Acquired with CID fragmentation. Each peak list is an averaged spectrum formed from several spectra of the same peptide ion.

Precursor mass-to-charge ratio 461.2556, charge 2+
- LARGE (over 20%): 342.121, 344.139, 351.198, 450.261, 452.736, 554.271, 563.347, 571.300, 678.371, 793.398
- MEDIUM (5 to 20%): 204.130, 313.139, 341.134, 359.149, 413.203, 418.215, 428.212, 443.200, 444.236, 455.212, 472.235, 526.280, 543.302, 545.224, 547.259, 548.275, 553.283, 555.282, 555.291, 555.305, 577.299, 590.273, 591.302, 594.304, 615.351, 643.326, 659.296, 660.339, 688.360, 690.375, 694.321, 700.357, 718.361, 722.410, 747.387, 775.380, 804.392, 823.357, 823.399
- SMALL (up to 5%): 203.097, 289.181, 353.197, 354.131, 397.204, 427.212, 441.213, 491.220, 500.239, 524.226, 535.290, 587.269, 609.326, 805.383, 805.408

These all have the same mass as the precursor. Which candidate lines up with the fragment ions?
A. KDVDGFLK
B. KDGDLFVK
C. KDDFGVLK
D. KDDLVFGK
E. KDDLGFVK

It's D: KDDLVFGK.

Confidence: very strong
Fragment assignments: y7 793.398, prec-NH3++ 452.736, int(DDL) 344.139, y3 351.198, y6 678.371, b5 571.300, y5 563.347, b5-NH3 554.271, y4 450.261, b3-NH3 342.121, int(DDLV) 443.200, a5 543.302, a4 444.236, b4 472.235, b6 718.361, b3 359.149, a6 690.375, a7 747.387, b7 775.380, b3-H2O 341.134, b4-NH3 455.212, y2 204.130, b5-H2O 553.283, b6-H2O 700.357, b5-NH3 isotope 555.282, y7++ 397.204